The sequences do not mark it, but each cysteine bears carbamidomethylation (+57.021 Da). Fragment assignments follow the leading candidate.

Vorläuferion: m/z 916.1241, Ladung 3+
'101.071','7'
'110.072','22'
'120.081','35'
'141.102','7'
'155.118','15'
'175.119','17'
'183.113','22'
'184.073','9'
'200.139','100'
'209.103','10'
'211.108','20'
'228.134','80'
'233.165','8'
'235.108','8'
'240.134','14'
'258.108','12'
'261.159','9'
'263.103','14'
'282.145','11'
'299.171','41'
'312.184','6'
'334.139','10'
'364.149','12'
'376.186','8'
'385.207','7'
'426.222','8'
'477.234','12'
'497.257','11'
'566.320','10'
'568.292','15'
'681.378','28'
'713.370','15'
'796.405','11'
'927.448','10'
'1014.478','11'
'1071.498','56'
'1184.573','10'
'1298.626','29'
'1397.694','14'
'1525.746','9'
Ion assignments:
m/z 101.071: immonium Q
m/z 110.072: immonium H
m/z 120.081: immonium F
m/z 175.119: y1
m/z 200.139: a2
m/z 211.108: b2-NH3
m/z 228.134: b2
m/z 233.165: FL-CO internal
m/z 235.108: DF-CO internal
m/z 258.108: AAD internal
m/z 261.159: FL internal
m/z 263.103: DF internal
m/z 282.145: b3-NH3
m/z 299.171: b3
m/z 334.139: ADF internal
m/z 364.149: TDF internal
m/z 376.186: DFL internal
m/z 426.222: y3
m/z 477.234: DFLT internal
m/z 497.257: y4
m/z 568.292: y5
m/z 681.378: y6
m/z 796.405: y7
m/z 927.448: y8
m/z 1014.478: y9
m/z 1071.498: y10
m/z 1184.573: y11
m/z 1298.626: y12
m/z 1397.694: y13
m/z 1525.746: y14
Proposed sequence: NLAADFLTDFIQVNIGSMDLAANHR, probability 0.99
Elemental formula: C120H188N34O38S; Precursor mass error: -1.4 ppm; Intensity explained: 85%; Protein's organism: Neurospora crassa; Measured neutral mass: 2745.350 Da; Order taken from the database: N1-L2, A4-I11, N23-H24

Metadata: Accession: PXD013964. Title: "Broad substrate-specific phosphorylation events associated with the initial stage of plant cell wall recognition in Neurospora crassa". The sample comes from Neurospora crassa. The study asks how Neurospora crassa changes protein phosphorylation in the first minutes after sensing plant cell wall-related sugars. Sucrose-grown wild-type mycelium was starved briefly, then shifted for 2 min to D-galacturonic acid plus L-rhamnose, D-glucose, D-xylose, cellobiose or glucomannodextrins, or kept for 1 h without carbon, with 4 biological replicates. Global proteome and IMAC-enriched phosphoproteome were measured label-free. Experimental condition: strain: FGSC 2489; genotype: wild type; medium: Vogel's salts, pre-grown on 2% sucrose; treatment: glucomannodextrins; dose: 2 mM; time: 2 minute. Digestion: trypsin. Note that the instrument was Q Exactive.